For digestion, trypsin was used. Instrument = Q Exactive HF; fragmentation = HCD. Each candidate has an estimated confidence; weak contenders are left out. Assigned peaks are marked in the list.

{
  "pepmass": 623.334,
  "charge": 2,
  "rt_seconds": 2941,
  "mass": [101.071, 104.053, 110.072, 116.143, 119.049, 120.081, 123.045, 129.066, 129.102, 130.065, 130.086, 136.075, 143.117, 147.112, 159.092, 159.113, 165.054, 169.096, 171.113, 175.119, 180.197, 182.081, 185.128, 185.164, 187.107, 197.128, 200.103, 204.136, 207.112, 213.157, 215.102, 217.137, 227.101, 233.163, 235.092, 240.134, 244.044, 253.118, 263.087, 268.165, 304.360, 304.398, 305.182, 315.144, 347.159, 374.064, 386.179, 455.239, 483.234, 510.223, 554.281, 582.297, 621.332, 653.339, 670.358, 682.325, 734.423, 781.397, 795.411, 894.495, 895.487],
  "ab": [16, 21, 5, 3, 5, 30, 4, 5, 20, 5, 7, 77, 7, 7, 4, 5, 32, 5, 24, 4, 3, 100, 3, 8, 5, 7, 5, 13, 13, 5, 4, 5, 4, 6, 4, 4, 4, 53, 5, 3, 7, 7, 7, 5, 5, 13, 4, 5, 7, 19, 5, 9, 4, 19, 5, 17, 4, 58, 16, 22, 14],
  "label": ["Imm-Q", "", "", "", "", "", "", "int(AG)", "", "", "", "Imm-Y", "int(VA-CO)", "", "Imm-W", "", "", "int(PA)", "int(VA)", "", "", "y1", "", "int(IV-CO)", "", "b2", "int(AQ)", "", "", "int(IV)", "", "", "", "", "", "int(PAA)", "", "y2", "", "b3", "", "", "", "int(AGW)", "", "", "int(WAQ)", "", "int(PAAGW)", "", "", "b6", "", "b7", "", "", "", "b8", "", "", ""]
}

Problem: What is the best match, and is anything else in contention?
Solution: VPAAGWAQIVAY
Chance of being right: 99%
Other contenders: none close

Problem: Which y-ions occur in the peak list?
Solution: y1 and y2.

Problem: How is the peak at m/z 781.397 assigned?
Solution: That peak, m/z 781.397, is b8: the first 8 residues (VPAAGWAQ), charge 1+.